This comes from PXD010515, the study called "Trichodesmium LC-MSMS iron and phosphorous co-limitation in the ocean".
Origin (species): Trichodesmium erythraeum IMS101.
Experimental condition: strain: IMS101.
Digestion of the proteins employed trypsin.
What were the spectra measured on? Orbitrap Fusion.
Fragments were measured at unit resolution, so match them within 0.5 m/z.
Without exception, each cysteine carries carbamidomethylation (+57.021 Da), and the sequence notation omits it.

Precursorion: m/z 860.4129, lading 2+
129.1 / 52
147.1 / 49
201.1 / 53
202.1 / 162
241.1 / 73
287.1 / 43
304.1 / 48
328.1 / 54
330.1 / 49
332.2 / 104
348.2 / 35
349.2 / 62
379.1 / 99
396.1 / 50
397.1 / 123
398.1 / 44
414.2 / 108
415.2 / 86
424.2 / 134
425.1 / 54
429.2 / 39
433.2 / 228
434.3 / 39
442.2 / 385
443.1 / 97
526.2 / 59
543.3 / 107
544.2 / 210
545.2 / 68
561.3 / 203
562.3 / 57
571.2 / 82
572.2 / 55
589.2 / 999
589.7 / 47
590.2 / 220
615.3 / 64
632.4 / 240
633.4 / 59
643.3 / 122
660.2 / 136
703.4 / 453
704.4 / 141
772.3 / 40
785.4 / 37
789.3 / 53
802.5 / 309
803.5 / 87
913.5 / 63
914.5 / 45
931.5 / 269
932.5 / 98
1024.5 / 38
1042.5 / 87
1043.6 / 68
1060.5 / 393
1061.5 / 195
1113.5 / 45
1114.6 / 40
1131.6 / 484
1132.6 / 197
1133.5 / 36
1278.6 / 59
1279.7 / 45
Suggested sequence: [Gln->pyro-Glu]-QESNFAEEVAAQTGKK (confident)
Modifications: cyclisation to pyroglutamate on the N-terminus | Formula: C73H114N20O28 | Theoretical neutral mass: 1718.8111 Da | Error: +0.1 ppm | Cleavages seen: 13 of 15 | Residues the ladder does not order: Q1-E2, G14-K15
Peak identities: {"y_1": 147.1, "y_3": 332.2, "y_4": 433.2, "y_5": 561.3, "y_6": 632.4, "y_7": 703.4, "y_8": 802.5, "y_9": 931.5, "y_10": 1060.5, "y_11": 1131.6, "y_12": 1278.6, "b_2": 241.1, "b_3": 328.1, "b_4": 442.2, "b_5": 589.2, "b_6": 660.2, "b_7": 789.3, "y_1-H2O": 129.1, "y_5-H2O": 543.3, "y_5-NH3": 544.2, "y_6-NH3": 615.3, "y_8-NH3": 785.4, "y_9-H2O": 913.5, "y_10-H2O": 1042.5, "y_11-H2O": 1113.5, "b_4-H2O": 424.2, "b_5-H2O": 571.2, "b_6-NH3": 643.3, "b_7-NH3": 772.3, "a_4": 414.2, "y_4 13C": 434.3, "b_4 13C": 443.1, "y_5-NH3 13C": 545.2, "y_5 13C": 562.3, "y_6 13C": 633.4, "y_7 13C": 704.4, "y_8 13C": 803.5, "y_9 13C": 932.5, "y_10-H2O 13C": 1043.6, "y_10 13C": 1061.5, "y_11 13C": 1132.6, "y_12 13C": 1279.7}